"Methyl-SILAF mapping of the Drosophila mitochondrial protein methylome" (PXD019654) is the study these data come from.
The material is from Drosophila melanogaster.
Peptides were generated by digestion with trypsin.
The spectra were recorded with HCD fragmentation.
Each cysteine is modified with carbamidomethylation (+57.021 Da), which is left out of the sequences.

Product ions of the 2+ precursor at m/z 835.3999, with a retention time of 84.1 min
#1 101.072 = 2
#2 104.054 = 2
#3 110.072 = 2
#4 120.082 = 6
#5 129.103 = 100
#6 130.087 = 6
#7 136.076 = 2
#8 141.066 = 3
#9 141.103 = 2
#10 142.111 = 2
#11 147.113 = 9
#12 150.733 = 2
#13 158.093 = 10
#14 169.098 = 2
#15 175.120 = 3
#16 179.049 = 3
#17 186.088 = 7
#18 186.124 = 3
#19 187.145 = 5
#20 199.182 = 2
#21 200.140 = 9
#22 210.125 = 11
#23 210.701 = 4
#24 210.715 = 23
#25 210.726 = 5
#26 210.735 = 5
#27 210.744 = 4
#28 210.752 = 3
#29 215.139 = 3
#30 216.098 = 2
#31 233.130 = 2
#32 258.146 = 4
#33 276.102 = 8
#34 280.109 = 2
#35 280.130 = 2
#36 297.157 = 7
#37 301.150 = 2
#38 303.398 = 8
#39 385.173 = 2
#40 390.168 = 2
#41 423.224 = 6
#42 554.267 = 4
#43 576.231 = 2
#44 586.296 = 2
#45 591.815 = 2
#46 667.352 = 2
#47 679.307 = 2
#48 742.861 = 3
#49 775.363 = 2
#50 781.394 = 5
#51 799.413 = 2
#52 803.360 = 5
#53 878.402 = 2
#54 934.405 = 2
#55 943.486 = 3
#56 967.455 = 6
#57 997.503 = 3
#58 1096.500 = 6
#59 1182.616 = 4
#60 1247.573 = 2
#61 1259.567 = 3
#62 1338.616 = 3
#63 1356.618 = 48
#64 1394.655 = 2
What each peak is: 147.11 y1 +K; 423.22 y3 +FE; 554.27 y4 +M; 667.35 y5 +L; 781.39 y6 +N; 967.46 y8 +GE; 1096.50 y9 +E; 1259.57 y10 +Y; 1356.62 y11 +P; 742.86 y12^2 +K; 186.09 b2 +NA; 1247.57 b11; 1394.66 b12 +F; 129.10 y1-H2O; 130.09 y1-NH3; 258.15 y2-H2O; 1338.62 y11-H2O; 297.16 b3-NH3; 158.09 a2; 390.17 internal-PYE; 576.23 internal-PYEGE; 104.05 Imm-M; 120.08 Imm-F; 136.08 Imm-Y
Best candidate: NAKPYEGENLMFEK
How sure: 0.99
Formula: C74H112N18O24S
Calculated mass: 1668.7818 Da
Error: +2.1 ppm
Explained intensity: 62%
Bond coverage: 11 of 13
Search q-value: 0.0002
Protein match: Glutamate dehydrogenase, mitochondrial (Gdh, P54385)
Location: 354-367
Precursor neutral mass: 1668.785 Da
Peptide ends: one end was not made by the enzyme